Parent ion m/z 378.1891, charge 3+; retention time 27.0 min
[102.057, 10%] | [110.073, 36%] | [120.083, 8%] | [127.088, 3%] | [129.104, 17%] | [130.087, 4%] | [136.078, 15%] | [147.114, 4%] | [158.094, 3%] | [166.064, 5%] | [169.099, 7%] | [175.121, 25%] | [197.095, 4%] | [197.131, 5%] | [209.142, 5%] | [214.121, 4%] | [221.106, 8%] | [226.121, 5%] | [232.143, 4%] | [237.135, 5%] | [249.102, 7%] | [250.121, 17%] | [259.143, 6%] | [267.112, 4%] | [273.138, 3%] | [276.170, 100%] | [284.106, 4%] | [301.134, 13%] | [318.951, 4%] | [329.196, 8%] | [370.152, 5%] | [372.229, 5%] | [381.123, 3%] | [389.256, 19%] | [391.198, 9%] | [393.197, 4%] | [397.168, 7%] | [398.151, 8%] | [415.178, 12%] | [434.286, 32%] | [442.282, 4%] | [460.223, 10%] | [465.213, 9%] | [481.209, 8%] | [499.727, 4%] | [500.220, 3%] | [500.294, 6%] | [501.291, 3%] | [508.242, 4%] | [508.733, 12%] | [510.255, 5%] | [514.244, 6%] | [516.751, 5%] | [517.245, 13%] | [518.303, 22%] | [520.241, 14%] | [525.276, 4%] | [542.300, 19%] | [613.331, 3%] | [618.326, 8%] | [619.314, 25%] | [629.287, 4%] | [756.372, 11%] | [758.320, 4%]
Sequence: VNYHVEN(+0.98)TR (99%)
Modified residues: deamidation on N7 | Elemental formula: C48H73N15O17 | Monoisotopic mass: 1131.5309 Da | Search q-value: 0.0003 | Precursor neutral mass: 1131.545 Da
Ion assignments: [(175.121, "y(1)"), (276.170, "y(2)"), (391.198, "y(3)"), (520.241, "y(4)"), (619.314, "y(5)"), (756.372, "y(6)"), (460.223, "y(7)++"), (517.245, "y(8)++"), (214.121, "b(2)"), (514.244, "b(4)"), (158.094, "y(1)-NH3"), (259.143, "y(2)-NH3"), (508.242, "y(8)-H2O++"), (508.733, "y(8)-NH3++"), (197.095, "b(2)-NH3"), (209.142, "internal-HV-CO"), (237.135, "internal-HV"), (273.138, "internal-YH-CO"), (301.134, "internal-YH"), (415.178, "internal-NYH"), (481.209, "internal-HVEN(+0.98)"), (102.057, "Imm-E"), (110.073, "Imm-H"), (136.078, "Imm-Y")]

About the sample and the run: Recorded for this sample: material: bacterial cells; medium: meat simulation medium; time: exponential growth phase. Proteolytic enzyme: trypsin. Setup: Q Exactive HF-X, HCD.